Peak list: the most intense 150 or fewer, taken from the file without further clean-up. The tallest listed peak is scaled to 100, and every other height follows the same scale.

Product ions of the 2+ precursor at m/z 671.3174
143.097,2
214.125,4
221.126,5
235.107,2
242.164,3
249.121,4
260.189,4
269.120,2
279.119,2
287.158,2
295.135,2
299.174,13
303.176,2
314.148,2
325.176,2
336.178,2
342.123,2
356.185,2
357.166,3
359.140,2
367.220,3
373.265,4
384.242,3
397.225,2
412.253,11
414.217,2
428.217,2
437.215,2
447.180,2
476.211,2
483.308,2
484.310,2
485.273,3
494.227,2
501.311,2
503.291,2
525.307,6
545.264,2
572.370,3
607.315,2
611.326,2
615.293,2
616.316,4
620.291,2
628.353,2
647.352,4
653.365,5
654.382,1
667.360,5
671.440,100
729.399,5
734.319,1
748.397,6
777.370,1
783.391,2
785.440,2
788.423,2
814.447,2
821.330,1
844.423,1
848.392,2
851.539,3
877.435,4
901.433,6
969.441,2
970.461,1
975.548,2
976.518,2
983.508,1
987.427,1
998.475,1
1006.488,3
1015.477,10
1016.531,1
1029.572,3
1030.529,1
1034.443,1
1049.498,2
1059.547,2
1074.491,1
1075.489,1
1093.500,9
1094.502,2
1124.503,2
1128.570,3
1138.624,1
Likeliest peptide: TFSEETGSTVAGR
Confidence: 99%
Other possibilities: -
Modified residues: none
Elemental formula: C55H88N16O23
Calculated monoisotopic mass: 1340.6208 Da
Precursor error: -0.4 ppm
Backbone bonds with an ion: 7 of 12
Neutral mass: 1340.620 Da
Residues whose order the peaks leave open: T1-F2, G7-S8, T9-V10, A11-R13
Annotation:
1093.500 → y11
748.397 → y8
221.126 → a2
647.352 → y7
249.121 → b2
877.435 → y9
1006.488 → y10
485.273 → y5-H2O
447.180 → b4-H2O
287.158 → y6-NH3(2+)
303.176 → y3
503.291 → y5
1094.502 → y11 M+1
1075.489 → y11-H2O
821.330 → b8-H2O

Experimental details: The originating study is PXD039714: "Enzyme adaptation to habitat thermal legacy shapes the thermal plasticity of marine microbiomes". Conditions of this sample: organism: marine sediment microbial community; material: marine sediment proteome. Enzymatic digestion was performed using trypsin. The peptides were measured on TripleTOF 5600.